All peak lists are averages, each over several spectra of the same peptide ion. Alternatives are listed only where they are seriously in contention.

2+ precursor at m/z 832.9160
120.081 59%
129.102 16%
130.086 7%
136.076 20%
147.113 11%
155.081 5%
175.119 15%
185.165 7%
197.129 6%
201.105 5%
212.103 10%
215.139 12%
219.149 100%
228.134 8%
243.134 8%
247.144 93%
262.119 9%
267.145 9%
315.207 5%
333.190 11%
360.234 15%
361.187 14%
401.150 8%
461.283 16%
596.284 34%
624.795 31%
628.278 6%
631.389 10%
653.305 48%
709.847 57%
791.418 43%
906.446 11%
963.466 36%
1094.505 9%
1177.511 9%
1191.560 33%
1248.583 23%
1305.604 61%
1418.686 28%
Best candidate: FVIGGPMGDC[+57.0215]GLTGRK (prob. 99%)
Modifications: carbamidomethylation on C10; Elemental formula: C71H117N21O21S2; Monoisotopic mass: 1663.8174 Da; Intensity explained: 85%; Species: Escherichia coli
Fragment matches:
120.081 59% <imm F>
129.102 16% <y1-H2O>
130.086 7% <y1-NH3>
136.076 20% <?>
147.113 11% <y1>
155.081 5% <internal-GP>
175.119 15% <?>
185.165 7% <?>
197.129 6% <internal-LT-H2O>
201.105 5% <?>
212.103 10% <internal-GGP>
215.139 12% <internal-LT>
219.149 100% <a2>
228.134 8% <internal-IGG>
243.134 8% <?>
247.144 93% <b2>
262.119 9% <?>
267.145 9% <?>
315.207 5% <?>
333.190 11% <?>
360.234 15% <?>
361.187 14% <?>
401.150 8% <internal-PMGD>
461.283 16% <y4>
596.284 34% <y11²⁺>
624.795 31% <y12²⁺>
628.278 6% <?>
631.389 10% <y6>
653.305 48% <y13²⁺>
709.847 57% <y14²⁺>
791.418 43% <y7>
906.446 11% <y8>
963.466 36% <y9>
1094.505 9% <y10>
1177.511 9% <?>
1191.560 33% <y11>
1248.583 23% <y12>
1305.604 61% <b13>
1418.686 28% <y14>

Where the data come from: Biological source: Escherichia coli. Fragment ions were generated by HCD.